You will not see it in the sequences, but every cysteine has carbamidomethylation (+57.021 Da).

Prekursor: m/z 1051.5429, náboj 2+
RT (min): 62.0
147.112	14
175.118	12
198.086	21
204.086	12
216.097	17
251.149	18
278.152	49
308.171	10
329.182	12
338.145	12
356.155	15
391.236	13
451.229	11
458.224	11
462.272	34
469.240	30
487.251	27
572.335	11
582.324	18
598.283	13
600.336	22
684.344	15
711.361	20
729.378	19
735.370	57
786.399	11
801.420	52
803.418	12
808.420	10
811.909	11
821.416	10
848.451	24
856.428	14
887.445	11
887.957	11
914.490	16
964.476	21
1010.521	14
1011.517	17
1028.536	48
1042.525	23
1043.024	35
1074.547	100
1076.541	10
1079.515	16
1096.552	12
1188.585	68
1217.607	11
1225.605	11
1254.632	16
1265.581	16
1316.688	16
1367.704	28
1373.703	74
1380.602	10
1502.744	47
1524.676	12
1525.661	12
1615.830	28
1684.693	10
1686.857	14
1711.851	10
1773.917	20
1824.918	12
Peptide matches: {"GSALSALEGKNPEIGSEAIMK": 0.99}
Mods: none
Calculated monoisotopic mass: 2101.0725 Da
Precursor mass error: -0.6 ppm
Matched intensity: 74%
Bond coverage: 15 of 20
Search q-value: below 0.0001
Species: Nasonia vitripennis
Residues whose order the peaks leave open: G1-A3, P12-E13, G15-E17
Assigned peaks: 147.112 = y1 | 198.086 = b3-H2O | 216.097 = b3 | 278.152 = y2 | 329.182 = b4 | 391.236 = y3 | 462.272 = y4 | 469.240 = b6-H2O | 487.251 = b6 | 572.335 = a7 | 582.324 = b7-H2O | 600.336 = b7 | 711.361 = b8-H2O | 729.378 = b8 | 735.370 = y7 | 786.399 = b9 | 808.420 = y15^2 | 811.909 = b17-H2O^2 | 848.451 = y8 | 856.428 = b18^2 | 887.445 = y17^2 | 914.490 = b10 | 1010.521 = b11-H2O | 1011.517 = b11-NH3 | 1028.536 = b11 | 1042.525 = precursor-H2O^2 | 1043.024 = precursor-NH3^2 | 1074.547 = y10 | 1188.585 = y11 | 1254.632 = b13 | 1316.688 = y12 | 1367.704 = b14 | 1373.703 = y13 | 1502.744 = y14 | 1615.830 = y15 | 1686.857 = y16 | 1711.851 = b18 | 1773.917 = y17 | 1824.918 = b19

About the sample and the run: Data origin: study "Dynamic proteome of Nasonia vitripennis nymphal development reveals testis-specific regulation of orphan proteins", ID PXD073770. Organism of origin: Nasonia vitripennis. Protease for the digest: trypsin. Instrument: Q Exactive HF.